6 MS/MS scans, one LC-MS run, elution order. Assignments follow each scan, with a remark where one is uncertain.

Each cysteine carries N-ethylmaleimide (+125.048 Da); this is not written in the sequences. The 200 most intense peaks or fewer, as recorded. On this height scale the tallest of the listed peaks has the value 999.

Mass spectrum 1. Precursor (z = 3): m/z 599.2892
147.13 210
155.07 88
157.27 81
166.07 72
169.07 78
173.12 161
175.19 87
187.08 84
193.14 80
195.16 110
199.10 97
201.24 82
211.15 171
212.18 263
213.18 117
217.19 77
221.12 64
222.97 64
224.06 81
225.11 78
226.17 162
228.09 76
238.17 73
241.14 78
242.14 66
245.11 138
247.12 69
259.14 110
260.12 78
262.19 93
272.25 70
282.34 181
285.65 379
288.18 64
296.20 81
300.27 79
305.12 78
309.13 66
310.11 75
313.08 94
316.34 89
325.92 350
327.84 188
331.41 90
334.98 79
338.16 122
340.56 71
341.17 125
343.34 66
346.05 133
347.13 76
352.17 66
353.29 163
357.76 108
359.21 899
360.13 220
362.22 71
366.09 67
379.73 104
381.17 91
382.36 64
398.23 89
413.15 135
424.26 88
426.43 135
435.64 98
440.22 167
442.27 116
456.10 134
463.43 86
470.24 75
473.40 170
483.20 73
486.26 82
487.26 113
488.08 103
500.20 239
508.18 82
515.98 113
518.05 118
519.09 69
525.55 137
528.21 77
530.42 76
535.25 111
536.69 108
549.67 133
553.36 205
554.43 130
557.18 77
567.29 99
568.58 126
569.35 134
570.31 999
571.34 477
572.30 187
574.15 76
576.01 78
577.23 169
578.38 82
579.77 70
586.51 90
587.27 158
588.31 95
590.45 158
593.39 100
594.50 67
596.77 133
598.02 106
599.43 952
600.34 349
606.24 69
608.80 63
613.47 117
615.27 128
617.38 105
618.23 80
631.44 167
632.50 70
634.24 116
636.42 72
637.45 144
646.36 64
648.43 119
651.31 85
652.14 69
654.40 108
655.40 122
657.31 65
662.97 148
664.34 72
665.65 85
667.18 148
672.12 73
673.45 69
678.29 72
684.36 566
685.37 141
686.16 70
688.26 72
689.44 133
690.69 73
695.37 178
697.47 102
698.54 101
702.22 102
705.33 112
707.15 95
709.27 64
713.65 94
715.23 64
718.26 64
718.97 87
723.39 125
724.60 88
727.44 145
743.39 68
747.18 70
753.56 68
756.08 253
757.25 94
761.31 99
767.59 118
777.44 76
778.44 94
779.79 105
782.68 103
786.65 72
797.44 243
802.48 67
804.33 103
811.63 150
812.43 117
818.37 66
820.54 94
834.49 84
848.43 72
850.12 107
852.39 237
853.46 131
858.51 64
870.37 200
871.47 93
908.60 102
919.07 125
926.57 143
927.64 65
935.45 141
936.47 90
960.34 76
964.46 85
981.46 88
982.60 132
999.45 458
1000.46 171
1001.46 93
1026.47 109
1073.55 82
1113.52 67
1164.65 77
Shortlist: {"(ac)-LM(ox)HLTSEELNPNPDK": "likely"}
Measured neutral mass: 1794.846 Da
Matched peaks: 570.31 y5, 359.21 y3, 684.36 y6, 571.34 y5 isotope, 999.45 b8, 285.65 y5(2+), 797.44 y7, 500.20 b8(2+), 360.13 y3 isotope, 147.13 y1, 870.37 b7, 1000.46 b8 isotope, 440.22 b3, 926.57 y8, 685.37 y6 isotope, 245.11 y2-NH3, 341.17 y3-H2O, 723.39 b6-H2O, 535.25 b4-H2O, 654.40 b5, 262.19 y2, 871.47 b7 isotope, 927.64 y8 isotope

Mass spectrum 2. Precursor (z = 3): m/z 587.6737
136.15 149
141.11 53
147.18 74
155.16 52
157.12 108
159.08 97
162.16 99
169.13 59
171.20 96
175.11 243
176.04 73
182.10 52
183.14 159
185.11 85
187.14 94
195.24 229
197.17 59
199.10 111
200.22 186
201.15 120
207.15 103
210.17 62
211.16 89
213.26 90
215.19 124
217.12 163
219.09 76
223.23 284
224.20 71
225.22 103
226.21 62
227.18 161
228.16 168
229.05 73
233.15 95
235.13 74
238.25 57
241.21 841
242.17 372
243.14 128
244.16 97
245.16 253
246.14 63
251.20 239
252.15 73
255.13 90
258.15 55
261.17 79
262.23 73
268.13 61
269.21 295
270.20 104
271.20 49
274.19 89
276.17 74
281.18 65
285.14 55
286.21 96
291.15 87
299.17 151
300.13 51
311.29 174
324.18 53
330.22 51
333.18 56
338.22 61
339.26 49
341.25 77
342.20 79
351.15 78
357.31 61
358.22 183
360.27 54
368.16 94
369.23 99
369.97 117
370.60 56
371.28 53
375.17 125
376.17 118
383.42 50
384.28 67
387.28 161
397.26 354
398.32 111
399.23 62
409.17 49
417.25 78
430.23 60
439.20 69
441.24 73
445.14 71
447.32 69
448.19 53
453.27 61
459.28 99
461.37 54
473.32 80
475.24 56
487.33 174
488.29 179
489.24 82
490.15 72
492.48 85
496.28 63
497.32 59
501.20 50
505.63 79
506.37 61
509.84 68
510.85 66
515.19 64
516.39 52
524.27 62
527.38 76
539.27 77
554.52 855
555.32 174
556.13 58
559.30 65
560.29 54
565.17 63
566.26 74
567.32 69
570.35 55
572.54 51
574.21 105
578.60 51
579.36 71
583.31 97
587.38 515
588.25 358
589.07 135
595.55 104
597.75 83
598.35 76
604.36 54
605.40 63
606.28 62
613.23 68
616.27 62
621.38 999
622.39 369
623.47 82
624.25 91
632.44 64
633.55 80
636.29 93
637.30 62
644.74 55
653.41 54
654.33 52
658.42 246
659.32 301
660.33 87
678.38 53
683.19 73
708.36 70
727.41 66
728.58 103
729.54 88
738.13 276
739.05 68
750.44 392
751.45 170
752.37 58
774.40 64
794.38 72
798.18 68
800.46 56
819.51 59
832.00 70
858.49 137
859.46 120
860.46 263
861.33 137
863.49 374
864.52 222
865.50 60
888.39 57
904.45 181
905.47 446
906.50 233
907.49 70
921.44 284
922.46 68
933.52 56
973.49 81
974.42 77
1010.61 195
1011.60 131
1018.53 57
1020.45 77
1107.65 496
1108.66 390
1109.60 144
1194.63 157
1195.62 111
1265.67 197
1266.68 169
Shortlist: {"(ac)-LLQVASPFLEPHLVR": "likely"}
Measured neutral mass: 1759.999 Da
Matched peaks: 621.38 y5, 554.52 y9(2+), 241.21 a2, 1107.65 y9, 750.44 y6, 1108.66 y9 isotope, 863.49 y7, 622.39 y5 isotope, 397.26 b3, 269.21 b2, 175.11 y1, 251.20 b2-H2O, 864.52 y7 isotope, 1265.67 y11, 1010.61 y8, 1266.68 y11 isotope, 387.28 y3, 1194.63 y10, 398.32 b3 isotope, 1195.62 y10 isotope, 157.12 y1-H2O, 369.23 a3 or y3-H2O, 274.19 y2, 597.75 y10(2+), 633.55 y11(2+), 496.28 b4, 524.27 y4

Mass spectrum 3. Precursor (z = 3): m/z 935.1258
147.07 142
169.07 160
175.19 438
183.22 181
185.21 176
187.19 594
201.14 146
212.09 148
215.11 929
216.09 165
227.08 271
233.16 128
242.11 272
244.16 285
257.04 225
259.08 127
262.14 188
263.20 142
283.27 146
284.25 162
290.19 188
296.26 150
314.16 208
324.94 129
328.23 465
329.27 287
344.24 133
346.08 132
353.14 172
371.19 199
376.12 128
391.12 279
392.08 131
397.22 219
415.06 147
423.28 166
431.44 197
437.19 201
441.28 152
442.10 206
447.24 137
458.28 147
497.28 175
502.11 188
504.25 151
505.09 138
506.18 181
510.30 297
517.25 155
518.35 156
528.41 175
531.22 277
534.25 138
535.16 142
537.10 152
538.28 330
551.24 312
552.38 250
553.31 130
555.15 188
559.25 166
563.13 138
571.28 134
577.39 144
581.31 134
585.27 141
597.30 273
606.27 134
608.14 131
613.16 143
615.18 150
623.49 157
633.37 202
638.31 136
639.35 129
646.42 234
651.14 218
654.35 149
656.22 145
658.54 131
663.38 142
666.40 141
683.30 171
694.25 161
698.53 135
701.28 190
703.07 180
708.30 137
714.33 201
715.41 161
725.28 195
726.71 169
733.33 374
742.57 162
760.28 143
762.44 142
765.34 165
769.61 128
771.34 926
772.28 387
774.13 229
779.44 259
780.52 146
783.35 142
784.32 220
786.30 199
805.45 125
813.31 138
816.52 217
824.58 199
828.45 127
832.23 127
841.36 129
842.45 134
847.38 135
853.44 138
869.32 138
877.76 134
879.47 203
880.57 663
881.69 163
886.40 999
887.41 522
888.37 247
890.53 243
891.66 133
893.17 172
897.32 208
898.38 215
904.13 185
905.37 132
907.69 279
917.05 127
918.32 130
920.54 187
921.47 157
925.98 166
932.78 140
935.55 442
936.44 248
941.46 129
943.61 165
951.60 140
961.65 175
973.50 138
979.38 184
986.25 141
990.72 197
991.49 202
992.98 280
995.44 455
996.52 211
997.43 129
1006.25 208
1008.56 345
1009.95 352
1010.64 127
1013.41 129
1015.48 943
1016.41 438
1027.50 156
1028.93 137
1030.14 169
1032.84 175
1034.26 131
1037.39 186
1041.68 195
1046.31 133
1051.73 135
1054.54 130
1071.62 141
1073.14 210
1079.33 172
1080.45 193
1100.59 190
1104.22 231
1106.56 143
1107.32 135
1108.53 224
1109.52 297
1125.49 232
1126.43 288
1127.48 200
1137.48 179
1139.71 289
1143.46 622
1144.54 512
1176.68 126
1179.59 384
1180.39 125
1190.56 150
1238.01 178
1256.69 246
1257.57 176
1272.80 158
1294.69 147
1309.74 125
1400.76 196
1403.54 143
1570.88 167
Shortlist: {"TLILSLQQLFNEM(ox)IQEN(deam)GYNFDR": "very likely"}
Molecular formula: C124H191N31O41S | Intensity explained: 25% | Cleavages seen: 15 of 22 | Measured neutral mass: 2802.356 Da | Order taken from the database: T1-L2, L6-L9, F10-E12, M13-I14
Matched peaks: 886.40 y7, 1015.48 y8, 215.11 b2, 771.34 y6, 1143.46 y9, 187.19 a2, 887.41 y7 isotope, 1144.54 y9 isotope, 328.23 b3, 175.19 y1, 1016.41 y8 isotope, 772.28 y6 isotope, 551.24 y4, 510.30 b5-H2O, 1139.71 b10-H2O, 1125.49 y9-H2O, 714.33 y5, 437.19 y3, 1400.76 b12, 290.19 y2, 528.41 b5, 423.28 b4-H2O, 441.28 b4, 1403.54 y11, 869.32 y7-NH3, 534.25 y4-NH3, 1010.64 b9

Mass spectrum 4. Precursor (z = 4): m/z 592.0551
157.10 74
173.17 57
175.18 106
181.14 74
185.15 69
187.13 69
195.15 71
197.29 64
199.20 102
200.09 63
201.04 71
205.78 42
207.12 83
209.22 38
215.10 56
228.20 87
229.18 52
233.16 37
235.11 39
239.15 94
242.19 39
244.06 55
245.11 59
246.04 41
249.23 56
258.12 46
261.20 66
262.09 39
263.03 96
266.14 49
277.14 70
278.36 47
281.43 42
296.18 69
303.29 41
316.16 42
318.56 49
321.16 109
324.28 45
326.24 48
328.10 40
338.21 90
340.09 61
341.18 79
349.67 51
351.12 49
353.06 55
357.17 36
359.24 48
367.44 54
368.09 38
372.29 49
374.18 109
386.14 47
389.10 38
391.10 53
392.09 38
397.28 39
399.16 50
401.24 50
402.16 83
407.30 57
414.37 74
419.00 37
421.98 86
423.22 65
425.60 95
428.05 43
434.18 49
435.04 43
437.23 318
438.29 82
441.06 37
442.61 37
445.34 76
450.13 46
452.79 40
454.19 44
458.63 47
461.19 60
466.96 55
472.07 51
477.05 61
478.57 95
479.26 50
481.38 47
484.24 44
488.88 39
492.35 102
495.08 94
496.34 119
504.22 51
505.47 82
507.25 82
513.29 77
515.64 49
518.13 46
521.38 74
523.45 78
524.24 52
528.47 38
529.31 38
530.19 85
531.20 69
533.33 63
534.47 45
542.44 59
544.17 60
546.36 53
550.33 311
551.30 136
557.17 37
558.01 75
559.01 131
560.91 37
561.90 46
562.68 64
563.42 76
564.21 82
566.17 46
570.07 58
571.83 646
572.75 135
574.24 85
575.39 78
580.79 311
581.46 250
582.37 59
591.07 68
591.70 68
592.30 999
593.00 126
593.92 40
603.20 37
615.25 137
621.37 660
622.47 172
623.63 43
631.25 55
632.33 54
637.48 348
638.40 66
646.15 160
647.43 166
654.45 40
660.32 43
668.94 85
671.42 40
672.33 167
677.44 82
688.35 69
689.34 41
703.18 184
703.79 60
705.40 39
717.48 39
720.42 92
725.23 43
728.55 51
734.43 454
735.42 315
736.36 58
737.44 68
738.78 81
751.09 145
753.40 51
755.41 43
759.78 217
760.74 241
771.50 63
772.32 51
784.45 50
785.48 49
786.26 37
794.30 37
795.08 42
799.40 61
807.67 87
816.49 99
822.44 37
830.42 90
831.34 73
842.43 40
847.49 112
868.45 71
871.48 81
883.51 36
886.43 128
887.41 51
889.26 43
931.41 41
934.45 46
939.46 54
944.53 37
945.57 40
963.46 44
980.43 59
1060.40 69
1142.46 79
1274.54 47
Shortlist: {"(ac)-TSGHDHPDVATMLNILALVYR": "likely"}
Measured neutral mass: 2364.191 Da
Matched peaks: 621.37 y5, 571.83 b11-H2O(2+), 734.43 y6, 637.48 b12-H2O(2+), 437.23 y3, 580.79 b11(2+), 550.33 y4, 759.78 b14(2+), 622.47 y5 isotope, 551.30 y4 isotope, 847.49 y7, 175.18 y1, 816.49 b15(2+), 338.21 y2, 530.19 b10(2+), 438.29 y3 isotope, 445.34 b8(2+), 157.10 y1-H2O, 889.26 b8

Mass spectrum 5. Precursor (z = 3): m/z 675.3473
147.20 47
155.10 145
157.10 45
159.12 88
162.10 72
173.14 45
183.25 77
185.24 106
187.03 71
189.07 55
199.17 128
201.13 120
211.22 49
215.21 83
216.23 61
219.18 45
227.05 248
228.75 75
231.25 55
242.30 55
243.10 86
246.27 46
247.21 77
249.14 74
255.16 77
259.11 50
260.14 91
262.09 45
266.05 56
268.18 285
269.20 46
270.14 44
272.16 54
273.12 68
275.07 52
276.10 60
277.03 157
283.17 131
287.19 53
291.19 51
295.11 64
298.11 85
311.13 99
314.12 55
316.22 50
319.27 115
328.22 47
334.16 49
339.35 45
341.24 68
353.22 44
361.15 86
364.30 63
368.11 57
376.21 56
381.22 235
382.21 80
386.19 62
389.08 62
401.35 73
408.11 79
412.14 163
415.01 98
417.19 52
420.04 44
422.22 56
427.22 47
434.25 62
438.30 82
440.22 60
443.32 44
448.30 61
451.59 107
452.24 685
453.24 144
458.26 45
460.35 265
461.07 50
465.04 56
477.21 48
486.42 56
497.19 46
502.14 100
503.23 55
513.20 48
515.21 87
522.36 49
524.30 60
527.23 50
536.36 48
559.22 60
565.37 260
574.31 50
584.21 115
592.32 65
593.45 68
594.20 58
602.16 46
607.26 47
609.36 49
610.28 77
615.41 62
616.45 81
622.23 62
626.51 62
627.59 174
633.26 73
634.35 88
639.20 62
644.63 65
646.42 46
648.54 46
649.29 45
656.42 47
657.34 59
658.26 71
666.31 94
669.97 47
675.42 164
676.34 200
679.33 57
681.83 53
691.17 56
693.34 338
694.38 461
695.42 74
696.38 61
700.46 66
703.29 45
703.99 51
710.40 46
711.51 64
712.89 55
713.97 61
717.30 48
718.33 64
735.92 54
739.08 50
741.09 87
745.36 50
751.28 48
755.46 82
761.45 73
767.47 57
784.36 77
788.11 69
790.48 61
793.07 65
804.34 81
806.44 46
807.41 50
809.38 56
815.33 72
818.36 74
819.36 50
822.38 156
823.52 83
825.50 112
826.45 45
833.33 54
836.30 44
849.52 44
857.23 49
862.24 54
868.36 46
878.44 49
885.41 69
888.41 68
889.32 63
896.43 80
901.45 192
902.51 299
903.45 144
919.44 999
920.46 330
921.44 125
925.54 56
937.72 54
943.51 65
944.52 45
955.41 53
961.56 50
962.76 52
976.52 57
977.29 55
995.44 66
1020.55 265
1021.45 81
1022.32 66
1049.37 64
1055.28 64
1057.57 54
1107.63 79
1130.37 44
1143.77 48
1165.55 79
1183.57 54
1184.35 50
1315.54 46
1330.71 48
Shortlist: {"(+26)-AGLLALEFYTPEAFNWR": "very likely"}
Intensity explained: 31% | Cleavages seen: 12 of 16 | Taxon: Homo sapiens | Measured neutral mass: 2023.020 Da | Order taken from the database: A1-G2, A13-N15, W16-R17
Matched peaks: 919.44 y7, 452.24 b5, 694.38 b7, 693.34 y5, 920.46 y7 isotope, 268.18 b3, 460.35 y7(2+), 1020.55 y8, 565.37 b6, 381.22 b4, 901.45 y7-H2O, 822.38 y6, 155.10 b2, 453.24 b5 isotope, 666.31 b12(2+) or y10(2+), 159.12 W immonium, 361.15 y2, 823.52 y6 isotope, 1021.45 y8 isotope, 804.34 y6-H2O, 382.21 b4 isotope, 695.42 b7 isotope, 1183.57 y9, 1330.71 y10

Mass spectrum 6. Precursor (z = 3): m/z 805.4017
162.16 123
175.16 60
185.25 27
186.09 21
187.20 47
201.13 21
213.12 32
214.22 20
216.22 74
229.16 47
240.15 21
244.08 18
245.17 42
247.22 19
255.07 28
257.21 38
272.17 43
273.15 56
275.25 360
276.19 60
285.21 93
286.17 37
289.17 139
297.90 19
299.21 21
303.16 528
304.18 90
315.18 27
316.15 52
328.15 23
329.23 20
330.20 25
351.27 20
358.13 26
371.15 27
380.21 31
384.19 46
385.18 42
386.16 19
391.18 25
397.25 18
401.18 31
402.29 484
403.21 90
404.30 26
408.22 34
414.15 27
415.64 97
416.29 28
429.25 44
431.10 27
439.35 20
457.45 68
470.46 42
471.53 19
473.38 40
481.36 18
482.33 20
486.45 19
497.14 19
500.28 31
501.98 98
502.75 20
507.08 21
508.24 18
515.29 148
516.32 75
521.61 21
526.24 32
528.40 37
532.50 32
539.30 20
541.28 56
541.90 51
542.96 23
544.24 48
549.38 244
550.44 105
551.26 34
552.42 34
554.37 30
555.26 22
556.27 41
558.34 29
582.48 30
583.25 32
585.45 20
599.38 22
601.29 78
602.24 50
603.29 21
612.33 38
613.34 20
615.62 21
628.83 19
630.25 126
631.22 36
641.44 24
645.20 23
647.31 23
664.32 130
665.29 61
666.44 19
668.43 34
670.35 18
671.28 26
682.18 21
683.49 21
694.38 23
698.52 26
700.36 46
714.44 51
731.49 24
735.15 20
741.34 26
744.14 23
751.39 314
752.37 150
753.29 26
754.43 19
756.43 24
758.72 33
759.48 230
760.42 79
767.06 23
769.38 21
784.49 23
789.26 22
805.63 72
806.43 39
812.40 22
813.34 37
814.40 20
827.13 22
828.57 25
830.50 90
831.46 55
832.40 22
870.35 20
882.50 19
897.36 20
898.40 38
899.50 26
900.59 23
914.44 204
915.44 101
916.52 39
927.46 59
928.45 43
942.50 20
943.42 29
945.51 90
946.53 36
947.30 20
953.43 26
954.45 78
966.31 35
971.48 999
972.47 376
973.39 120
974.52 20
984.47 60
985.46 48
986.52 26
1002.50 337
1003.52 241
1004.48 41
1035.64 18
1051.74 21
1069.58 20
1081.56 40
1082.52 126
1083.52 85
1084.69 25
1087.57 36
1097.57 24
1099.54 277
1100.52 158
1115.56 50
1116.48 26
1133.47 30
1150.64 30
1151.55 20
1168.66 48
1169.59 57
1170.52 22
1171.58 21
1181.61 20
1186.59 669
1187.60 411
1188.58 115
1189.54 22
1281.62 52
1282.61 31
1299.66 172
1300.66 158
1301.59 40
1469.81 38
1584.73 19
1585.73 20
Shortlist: {"(ac)-FLVLDEADGLLSQGYSDFINR": "likely"}
Measured neutral mass: 2413.183 Da
Matched peaks: 971.48 y8, 1186.59 y10, 303.16 b2, 402.29 y3 or b3, 1187.60 y10 isotope, 972.47 y8 isotope, 275.25 a2 or y4(2+), 1002.50 b9, 751.39 y6, 1099.54 y9, 549.38 y4, 1003.52 b9 isotope, 759.48 b6, 914.44 y7, 1299.66 y11, 1300.66 y11 isotope, 1100.52 y9 isotope, 752.37 y6 isotope, 515.29 b4, 289.17 y2, 664.32 y5, 630.25 b5, 1082.52 y9-NH3, 162.16 a1, 550.44 y4 isotope, 915.44 y7 isotope, 501.98 b9(2+), 285.21 b2-H2O, 830.50 b7, 945.51 b8, 1083.52 y9-NH3 isotope, 760.42 b6 isotope, 665.29 y5 isotope, 175.16 y1, 984.47 b9-H2O, 927.46 b8-H2O, 831.46 b7 isotope, 1115.56 b10, 928.45 b8-H2O isotope, 1081.56 y9-H2O, 1469.81 y13, 612.33 b5-H2O, 946.53 b8 isotope, 631.22 b5 isotope, 953.43 y8-H2O, 1116.48 b10 isotope, 812.40 b7-H2O, 613.34 b5-H2O isotope

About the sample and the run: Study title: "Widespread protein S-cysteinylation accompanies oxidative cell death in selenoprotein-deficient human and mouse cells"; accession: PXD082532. The study's record names Homo sapiens and Mus musculus. The study asks whether disrupting selenocysteine metabolism upstream of GPX4 drives oxidative cell death, measuring protein S-cysteinylation. PSTK-knockout human HT-1080 cells and Txnrd1-knockout mouse Pfa1 cells were treated with or without buthionine sulfoximine to deplete glutathione, in the presence of liproxstatin-1, and cysteinylated, NEM-capped and unmodified cysteines were quantified in the same run. Experimental condition: extract: in-gel tryptic digest. Protease: trypsin. Spectra were recorded on Orbitrap Fusion Lumos using HCD fragmentation. Low-resolution MS/MS; allow 0.5 m/z on fragment masses.